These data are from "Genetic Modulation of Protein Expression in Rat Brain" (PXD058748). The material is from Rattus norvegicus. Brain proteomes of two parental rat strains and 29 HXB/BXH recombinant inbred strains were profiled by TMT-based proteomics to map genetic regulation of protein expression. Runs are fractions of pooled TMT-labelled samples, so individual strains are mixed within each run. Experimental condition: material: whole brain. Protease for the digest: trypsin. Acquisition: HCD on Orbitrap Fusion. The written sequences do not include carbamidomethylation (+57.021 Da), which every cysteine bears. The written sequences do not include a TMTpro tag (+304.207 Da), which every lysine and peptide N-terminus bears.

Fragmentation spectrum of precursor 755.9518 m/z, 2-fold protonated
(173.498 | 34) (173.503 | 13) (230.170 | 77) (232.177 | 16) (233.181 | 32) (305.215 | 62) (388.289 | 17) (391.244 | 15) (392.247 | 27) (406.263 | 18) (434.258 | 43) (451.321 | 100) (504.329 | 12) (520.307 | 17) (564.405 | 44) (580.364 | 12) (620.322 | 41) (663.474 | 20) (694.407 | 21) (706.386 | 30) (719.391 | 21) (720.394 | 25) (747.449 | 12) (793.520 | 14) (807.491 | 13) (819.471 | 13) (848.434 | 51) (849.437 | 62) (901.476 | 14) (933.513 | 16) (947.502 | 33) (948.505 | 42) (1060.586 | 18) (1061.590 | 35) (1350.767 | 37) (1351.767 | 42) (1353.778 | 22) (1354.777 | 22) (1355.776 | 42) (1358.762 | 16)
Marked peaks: y1 451.321; y2 564.405; y3 663.474; b1 434.258; b3 620.322; b4 719.391; b5 848.434; b6 947.502; b7 1060.586; a1 406.263; intact tag 305.215
Likeliest peptide: EGEVEVLK [very high]
Modified residues: only the fixed ones; Precursor mass error: -0.6 ppm; Intensity explained: 38%; Bonds covered: 6 of 7; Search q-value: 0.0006; From protein: Caveolae-associated protein 1 (Cavin1, P85125); Residues: 332-339; Order not shown by the fragments: G2-E3
Likely also present: SQWLNEK, 2+, precursor 756.94. Ions: b2 520.307; y2 580.364; y3 694.407; b3 706.386; y4 807.491; b4 819.471; b5 933.513